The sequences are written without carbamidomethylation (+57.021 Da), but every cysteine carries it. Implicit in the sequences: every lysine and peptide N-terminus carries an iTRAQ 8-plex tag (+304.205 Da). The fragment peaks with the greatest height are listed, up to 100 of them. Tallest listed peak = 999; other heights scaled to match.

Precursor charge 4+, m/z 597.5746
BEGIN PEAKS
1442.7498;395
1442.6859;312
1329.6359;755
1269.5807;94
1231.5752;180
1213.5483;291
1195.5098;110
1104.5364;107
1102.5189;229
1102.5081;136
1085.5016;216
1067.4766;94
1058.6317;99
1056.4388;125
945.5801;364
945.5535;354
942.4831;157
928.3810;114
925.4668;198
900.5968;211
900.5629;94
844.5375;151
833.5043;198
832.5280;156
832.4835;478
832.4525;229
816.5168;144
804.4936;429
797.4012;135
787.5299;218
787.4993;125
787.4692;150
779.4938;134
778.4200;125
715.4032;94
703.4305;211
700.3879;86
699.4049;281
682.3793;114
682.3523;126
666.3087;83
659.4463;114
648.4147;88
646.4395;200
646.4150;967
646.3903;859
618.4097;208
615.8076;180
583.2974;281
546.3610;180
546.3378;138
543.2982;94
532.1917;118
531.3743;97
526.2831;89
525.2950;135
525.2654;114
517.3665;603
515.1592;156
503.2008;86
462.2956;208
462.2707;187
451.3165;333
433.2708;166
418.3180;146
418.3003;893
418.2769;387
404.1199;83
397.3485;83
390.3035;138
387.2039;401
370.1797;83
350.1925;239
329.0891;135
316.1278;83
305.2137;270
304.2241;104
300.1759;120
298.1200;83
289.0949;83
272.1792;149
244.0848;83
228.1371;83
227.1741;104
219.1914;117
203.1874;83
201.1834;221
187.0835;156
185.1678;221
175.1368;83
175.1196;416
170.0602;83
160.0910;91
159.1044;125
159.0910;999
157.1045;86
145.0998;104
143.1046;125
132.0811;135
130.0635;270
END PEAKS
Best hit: LVEWIIVQCGADVGRPDR
How sure: confident, 99%
PTMs: only the fixed ones; Precursor mass error: -1.7 ppm; Share of listed intensity explained: 42%; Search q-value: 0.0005; Protein: Transgelin (TAGLN, A0ABI8ADB1); Position in protein: 59-76; Measured neutral mass: 2386.269 Da
Identified fragments:
y1: 175.1196
y3: 387.2039
y4: 543.2982
y6 2+: 350.1925
y9: 942.4831
y10: 1102.5081
y12: 1329.6359
b1: 418.3003
b2: 517.3665
b3: 646.4150
b4: 832.4835
b5: 945.5801
y4-H2O: 525.2950
y4-NH3: 526.2831
y5-NH3: 583.2974
y6-NH3: 682.3523
y7-NH3: 797.4012
y9-NH3: 925.4668
y11-NH3: 1213.5483
a1: 390.3035
a3: 618.4097
a4: 804.4936
int CGA: 289.0949
imm(W): 159.0910
intact tag: 305.2137

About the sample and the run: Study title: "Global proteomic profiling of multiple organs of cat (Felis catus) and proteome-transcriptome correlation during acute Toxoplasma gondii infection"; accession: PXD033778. Sample from Felis catus. Sample conditions: time: 7 days post-infection. The peptides result from digestion with trypsin. Acquisition instrument: TripleTOF 5600.